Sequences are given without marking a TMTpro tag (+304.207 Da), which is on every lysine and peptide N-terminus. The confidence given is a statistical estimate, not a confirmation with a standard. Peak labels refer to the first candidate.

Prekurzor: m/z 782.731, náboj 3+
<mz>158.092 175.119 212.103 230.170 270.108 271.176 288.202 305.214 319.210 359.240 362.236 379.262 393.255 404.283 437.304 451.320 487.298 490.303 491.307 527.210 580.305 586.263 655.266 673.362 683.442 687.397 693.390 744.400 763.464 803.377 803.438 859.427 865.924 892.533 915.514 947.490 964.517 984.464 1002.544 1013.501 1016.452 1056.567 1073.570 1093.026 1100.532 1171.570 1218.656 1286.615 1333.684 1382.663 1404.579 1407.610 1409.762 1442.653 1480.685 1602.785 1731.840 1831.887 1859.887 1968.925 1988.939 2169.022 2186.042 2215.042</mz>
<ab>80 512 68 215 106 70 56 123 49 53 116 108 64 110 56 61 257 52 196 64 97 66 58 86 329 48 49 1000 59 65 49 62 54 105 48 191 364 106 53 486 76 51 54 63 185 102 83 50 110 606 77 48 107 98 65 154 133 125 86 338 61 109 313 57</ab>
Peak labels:
m/z 175.119: y1
m/z 288.202: y2
m/z 359.240: y3
m/z 487.298: y4
m/z 673.362: y6
m/z 744.400: y7
m/z 859.427: y8
m/z 1013.501: y10
m/z 1100.532: y11
m/z 1171.570: y12
m/z 1382.663: y14
m/z 362.236: b1
m/z 580.305: b2
m/z 693.390: b3
m/z 964.517: b5
m/z 1333.684: b9
m/z 1602.785: b12
m/z 865.924: b14 2+
m/z 1859.887: b15
m/z 158.092: y1-NH3
m/z 271.176: y2-NH3
m/z 984.464: y18-NH3 2+
m/z 947.490: b5-NH3
m/z 1831.887: a15
m/z 212.103: internal PN
m/z 270.108: internal PGD
m/z 527.210: internal PGDAGE
m/z 305.214: whole tag
Proposed peptide: GW[Dioxidation]LRDPNASPGDAGEQAIR, probability 0.90
Mods: dioxidation on W2; Bond coverage: 15 of 18; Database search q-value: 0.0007; Source protein: Vinculin (Vcl, Q64727); Organism: Mus musculus; Observed mass: 2345.171 Da

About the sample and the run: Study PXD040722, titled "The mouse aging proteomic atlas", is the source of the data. Sampled organism(s): Mus musculus. Recorded for this sample: strain: C57BL/6J; genotype: wild type; mixed in run: ages 6, 15, 24 and 30 months. Protease for the digest: trypsin. Data acquired on Orbitrap Fusion Lumos.